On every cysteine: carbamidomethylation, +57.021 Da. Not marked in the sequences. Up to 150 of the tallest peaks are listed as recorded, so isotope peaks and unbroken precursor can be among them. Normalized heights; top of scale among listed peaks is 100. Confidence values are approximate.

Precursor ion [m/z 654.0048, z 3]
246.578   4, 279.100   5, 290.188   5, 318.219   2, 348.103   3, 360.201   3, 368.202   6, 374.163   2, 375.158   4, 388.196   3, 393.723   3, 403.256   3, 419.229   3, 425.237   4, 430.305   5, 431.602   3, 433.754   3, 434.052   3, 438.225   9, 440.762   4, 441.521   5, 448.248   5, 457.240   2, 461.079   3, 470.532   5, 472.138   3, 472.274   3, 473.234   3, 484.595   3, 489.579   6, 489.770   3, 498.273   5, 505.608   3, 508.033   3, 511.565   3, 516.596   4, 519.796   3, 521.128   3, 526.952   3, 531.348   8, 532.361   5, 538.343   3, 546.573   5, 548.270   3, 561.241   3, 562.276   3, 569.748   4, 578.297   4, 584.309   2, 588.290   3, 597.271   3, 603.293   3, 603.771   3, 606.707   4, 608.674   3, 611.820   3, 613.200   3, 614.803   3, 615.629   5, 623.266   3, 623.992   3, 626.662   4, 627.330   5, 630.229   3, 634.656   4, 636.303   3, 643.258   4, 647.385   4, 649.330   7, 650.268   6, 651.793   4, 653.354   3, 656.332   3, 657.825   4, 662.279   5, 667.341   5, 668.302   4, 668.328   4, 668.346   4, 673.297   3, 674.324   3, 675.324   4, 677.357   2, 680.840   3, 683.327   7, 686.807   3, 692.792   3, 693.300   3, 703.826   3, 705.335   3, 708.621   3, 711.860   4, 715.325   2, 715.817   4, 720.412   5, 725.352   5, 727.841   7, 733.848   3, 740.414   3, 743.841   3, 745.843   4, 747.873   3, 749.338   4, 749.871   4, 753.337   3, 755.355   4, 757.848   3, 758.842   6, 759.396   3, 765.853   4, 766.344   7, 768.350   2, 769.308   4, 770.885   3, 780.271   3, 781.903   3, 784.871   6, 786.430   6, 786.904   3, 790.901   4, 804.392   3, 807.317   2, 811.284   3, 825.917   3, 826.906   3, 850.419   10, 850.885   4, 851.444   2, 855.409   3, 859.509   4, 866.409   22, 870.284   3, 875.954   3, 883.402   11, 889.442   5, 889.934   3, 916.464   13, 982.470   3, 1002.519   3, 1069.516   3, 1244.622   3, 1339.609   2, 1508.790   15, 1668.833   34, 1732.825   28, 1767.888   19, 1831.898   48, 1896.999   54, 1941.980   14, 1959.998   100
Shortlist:
1. KVCGRPPVTDGM[Oxidation]DTLGLK (confidence 0.90)
Elemental formula: C82H142N24O27S2
Mass error: +0.4 ppm
Share of listed intensity explained: 33%
Bond coverage: 9 of 17
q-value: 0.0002
Neutral mass: 1958.993 Da
Residues whose order the peaks leave open: G4-T9, L15-K18
Marked peaks: 360.201 a3, 388.196 b3, 430.305 y4, 489.770 b9-NH3++, 498.273 b9++, 531.348 y5, 584.309 b11++, 657.825 b12++, 715.325 b13++, 749.871 y14-NH3++, 765.853 b14++, 786.430 y8-CH4SO, 786.904 y15++, 850.419 y8, 916.464 y17++, 1244.622 y12-H2O, 1668.833 y16-CH4SO, 1732.825 y16, 1831.898 y17, 1959.998 parent

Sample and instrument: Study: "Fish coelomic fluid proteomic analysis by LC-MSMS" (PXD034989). Enzyme: trypsin. Instrument of acquisition: timsTOF Pro.